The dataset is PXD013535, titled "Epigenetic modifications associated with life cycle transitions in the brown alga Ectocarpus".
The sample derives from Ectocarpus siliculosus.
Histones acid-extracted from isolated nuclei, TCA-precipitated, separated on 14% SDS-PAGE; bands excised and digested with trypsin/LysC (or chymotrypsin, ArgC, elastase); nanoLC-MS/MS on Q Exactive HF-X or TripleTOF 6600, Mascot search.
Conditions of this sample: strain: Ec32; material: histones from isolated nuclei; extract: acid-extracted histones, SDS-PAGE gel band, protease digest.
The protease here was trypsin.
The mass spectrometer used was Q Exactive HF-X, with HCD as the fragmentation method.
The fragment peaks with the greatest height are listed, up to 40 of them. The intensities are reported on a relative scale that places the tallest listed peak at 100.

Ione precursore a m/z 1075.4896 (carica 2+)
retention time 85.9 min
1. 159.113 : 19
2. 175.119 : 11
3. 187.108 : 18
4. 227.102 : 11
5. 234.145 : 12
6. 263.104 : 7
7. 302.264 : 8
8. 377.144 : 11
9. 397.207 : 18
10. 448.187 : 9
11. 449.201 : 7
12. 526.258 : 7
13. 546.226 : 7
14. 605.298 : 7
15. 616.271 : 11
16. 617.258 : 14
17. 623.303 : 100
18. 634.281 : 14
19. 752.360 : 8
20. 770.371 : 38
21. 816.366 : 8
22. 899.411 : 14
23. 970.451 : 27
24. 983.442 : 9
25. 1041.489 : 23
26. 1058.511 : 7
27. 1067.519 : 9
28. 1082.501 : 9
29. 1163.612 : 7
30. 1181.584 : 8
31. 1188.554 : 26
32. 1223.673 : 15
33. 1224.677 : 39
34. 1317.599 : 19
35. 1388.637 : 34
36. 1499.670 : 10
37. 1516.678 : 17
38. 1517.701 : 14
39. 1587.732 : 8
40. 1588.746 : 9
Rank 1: SVFDNAQAEFAAEFPEYSK, probability 0.99
Molecular formula: C98H136N22O33
Error: +0.3 ppm
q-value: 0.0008
Source protein: CAB/ELIP/HLIP superfamily of protein (Esi_0256_0036, D7FTS3)
Neutral mass: 2148.965 Da
Peptide ends: one end was not made by the enzyme
Stretches of unproven order: S1-V2, F3-D4, P15-E16, S18-K19
Peak assignments:
| m/z | ion |
|---|---|
| 234.145 | y2+ |
| 397.207 | y3+ |
| 623.303 | y5+ |
| 770.371 | y6+ |
| 899.411 | y7+ |
| 970.451 | y8+ |
| 1041.489 | y9+ |
| 1188.554 | y10+ |
| 1317.599 | y11+ |
| 1388.637 | y12+ |
| 1587.732 | y14+ |
| 187.108 | b2+ |
| 449.201 | b4+ |
| 634.281 | b6+ |
| 605.298 | y5-H2O+ |
| 752.360 | y6-H2O+ |
| 1499.670 | y13-NH3+ |
| 616.271 | b6-H2O+ |
| 617.258 | b6-NH3+ |
| 159.113 | a2+ |
| 227.102 | int. PE |
| 263.104 | int. FD |
| 377.144 | int. FDN |
| 1588.746 | y14+ 13C |